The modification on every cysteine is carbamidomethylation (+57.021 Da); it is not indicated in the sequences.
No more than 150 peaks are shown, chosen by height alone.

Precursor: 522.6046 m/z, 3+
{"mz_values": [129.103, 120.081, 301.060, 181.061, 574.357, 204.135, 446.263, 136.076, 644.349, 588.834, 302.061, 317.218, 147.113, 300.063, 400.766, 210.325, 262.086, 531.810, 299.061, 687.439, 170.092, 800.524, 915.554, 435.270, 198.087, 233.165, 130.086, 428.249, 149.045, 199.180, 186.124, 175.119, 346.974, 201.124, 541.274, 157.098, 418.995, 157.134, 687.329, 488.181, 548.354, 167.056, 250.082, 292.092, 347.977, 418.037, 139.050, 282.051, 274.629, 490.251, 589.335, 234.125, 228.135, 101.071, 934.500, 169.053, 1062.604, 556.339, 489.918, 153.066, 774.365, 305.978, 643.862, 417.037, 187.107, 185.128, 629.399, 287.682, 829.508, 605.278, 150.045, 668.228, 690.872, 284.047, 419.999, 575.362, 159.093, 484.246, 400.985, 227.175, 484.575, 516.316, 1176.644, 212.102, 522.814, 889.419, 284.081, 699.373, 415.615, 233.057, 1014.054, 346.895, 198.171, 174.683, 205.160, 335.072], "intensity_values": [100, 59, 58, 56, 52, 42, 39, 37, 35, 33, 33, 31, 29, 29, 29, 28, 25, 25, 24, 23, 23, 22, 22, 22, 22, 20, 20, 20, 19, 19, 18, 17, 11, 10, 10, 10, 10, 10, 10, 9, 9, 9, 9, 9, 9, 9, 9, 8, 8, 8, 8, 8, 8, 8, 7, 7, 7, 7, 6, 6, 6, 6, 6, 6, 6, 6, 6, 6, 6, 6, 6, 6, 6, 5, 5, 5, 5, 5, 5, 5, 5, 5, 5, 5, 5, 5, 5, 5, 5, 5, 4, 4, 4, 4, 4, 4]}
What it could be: {"NM[Oxidation]QNFDLLKELGK": "almost certain"}
Modifications: oxidation on M2
Molecular formula: C68H112N18O22S
Cleavages seen: 11 of 12
Protein match: 3-deoxy-D-arabino-heptulosonate 7-phosphate synthase (aroF1, Q187E1)
Protein positions: 187-199
Organism: Clostridioides difficile
Annotated peaks:
mz,ion
101.071,Imm-Q
120.081,Imm-F
129.103,y_1-H2O
130.086,y_1-NH3
147.113,y_1
186.124,y_2-H2O
187.107,y_2-NH3
198.087,b_2-CH4SO
204.135,y_2
262.086,b_2
287.682,y_5++
317.218,y_3
400.766,y_7++
428.249,y_4-H2O
446.263,y_4
531.810,y_9++
556.339,y_5-H2O
574.357,y_5
575.362,y_5 isotope
588.834,y_10++
589.335,y_10++ isotope
643.862,y_11-H2O++
644.349,y_11-NH3++
687.439,y_6
800.524,y_7
915.554,y_8
1062.604,y_9

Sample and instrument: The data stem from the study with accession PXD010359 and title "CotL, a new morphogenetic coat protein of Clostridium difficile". The sample originates from Clostridioides difficile 630. Sample conditions: strain: 630; material: spores; extract: total spore proteins, urea 8 M. The sample was digested using trypsin. Data were collected with HCD fragmentation on Q Exactive HF.